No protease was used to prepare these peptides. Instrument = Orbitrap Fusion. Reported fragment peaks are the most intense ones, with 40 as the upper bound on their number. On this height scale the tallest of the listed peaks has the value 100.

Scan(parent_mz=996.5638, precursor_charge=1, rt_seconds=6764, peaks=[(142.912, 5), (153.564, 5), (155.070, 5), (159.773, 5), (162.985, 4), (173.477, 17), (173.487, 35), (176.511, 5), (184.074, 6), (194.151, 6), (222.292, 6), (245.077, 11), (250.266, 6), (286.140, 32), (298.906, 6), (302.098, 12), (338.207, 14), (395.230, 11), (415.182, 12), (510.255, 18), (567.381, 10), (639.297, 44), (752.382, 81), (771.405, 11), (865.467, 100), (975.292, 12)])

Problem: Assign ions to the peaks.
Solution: 338.21 -> b3 +[-17.0265]-QLL, 395.23 -> b4 +G, 510.26 -> b5 +D, 639.30 -> b6 +E, 752.38 -> b7 +L, 865.47 -> b8 +L, 245.08 -> int(DE), 286.14 -> int(LGD), 302.10 -> int(GDE), 415.18 -> int(LGDE)

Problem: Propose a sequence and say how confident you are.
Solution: [-17.0265]-QLLGDELLL (0.99)

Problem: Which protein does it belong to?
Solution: Protein FAM131A (FAM131A, Q6UXB0), residues 274 to 282.